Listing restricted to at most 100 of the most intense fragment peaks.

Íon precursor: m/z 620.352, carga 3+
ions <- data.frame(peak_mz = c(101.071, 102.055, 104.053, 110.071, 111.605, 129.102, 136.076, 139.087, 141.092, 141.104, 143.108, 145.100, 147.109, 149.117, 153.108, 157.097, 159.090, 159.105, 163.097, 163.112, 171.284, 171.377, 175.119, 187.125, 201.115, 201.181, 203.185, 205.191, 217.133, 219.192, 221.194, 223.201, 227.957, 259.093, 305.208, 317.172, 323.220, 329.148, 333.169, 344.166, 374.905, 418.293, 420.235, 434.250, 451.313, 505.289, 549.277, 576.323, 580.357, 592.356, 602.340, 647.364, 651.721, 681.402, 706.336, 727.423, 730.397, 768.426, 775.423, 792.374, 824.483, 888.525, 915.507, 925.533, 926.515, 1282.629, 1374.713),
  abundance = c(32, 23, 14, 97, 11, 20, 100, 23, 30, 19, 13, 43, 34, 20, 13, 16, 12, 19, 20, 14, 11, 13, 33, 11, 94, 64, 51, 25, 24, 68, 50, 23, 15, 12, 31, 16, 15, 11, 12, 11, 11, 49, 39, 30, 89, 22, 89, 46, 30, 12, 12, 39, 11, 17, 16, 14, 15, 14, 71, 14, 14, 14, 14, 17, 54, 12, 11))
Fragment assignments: 451.313 (y1 +K(itraq8)) | 580.357 (y2 +E) | 727.423 (y3 +F) | 824.483 (y4 +P) | 434.250 (b1 +(itraq8)-E) | 505.289 (b2 +A) | 576.323 (b3 +A) | 647.364 (b4 +A) | 775.423 (b5 +Q) | 888.525 (b6 +L) | 101.071 (imm(Q)) | 102.055 (imm(E))
Matches:
#1 (itraq8)-EAAAQLFPFEK(itraq8) | 99%
Molecular formula: C73[13C]14H135N19[15N]2O23
Calculated mass: 1858.0450 Da
Matched intensity: 22%
Backbone bonds with an ion: 10 of 10
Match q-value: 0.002

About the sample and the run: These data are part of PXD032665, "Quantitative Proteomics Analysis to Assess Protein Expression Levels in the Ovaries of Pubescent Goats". Source species: Capra hircus. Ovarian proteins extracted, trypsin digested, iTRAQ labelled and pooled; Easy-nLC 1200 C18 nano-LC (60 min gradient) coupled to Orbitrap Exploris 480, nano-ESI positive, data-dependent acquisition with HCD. Sample conditions: strain: Anhui white goat; material: ovary; itraq mix: prepubertal and pubertal ovaries. Digestion of the proteins employed trypsin.